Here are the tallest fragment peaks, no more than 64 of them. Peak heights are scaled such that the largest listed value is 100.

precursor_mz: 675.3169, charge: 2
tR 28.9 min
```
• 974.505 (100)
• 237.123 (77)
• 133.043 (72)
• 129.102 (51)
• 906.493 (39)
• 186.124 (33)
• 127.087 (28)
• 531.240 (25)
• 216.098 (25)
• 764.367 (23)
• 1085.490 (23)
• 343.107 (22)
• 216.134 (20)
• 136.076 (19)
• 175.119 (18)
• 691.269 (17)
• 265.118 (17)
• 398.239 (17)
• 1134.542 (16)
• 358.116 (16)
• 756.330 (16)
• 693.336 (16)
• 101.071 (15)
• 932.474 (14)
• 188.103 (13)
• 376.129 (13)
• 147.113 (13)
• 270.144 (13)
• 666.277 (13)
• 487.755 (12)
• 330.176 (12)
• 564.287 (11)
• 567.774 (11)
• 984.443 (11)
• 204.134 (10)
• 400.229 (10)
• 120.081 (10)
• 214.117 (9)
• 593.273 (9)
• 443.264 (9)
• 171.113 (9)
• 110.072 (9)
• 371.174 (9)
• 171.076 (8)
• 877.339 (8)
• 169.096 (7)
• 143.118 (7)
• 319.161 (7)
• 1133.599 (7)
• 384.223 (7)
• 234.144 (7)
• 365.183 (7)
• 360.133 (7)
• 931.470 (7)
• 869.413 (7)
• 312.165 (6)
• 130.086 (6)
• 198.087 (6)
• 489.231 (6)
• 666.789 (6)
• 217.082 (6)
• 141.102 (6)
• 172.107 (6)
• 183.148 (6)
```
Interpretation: NTC[+57.0215]PLAEQFNR
Certainty: 0.99
Modifications: carbamidomethylation on C3
Formula: C56H88N18O19S
Monoisotopic mass: 1348.6194 Da
Explained intensity: 36%
Cleavages seen: 6 of 10
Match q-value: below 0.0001
Neutral mass: 1348.619 Da
Stretches of unproven order: N1-T2, P4-L5, Q8-N10
Explained peaks: Imm-Q (101.07) | Imm-F (120.08) | Imm-C(cam) (133.04) | y1+ (175.12) | a2+ (188.10) | b2-H2O+ (198.09) | b2+ (216.10) | b3-H2O+ (358.12) | internal C[+57.0215]PL (371.17) | b3+ (376.13) | y8++ (487.76) | y4+ (564.29) | y9++ (567.77) | y5+ (693.34) | y6+ (764.37) | y8+ (974.51) | y9+ (1134.54)
Likely also present: TYTDLYNNMSK (2+, m/z 675.30): y1+ (147.11) | y2+ (234.14) | b2+ (265.12) | y3+ (365.18) | y5+ (593.27) | y6+ (756.33) | y7+ (869.41) | y8+ (984.44) | y9+ (1085.49)

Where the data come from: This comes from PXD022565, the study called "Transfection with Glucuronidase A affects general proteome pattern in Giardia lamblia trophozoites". Taxon: Giardia duodenalis assemblage B. Sample conditions: strain: WBC6; material: trophozoites; genotype: wild type (untransfected); medium: modified TYI-S-33. Peptides were generated by digestion with trypsin. The spectra come from Q Exactive HF, and fragmentation was by HCD.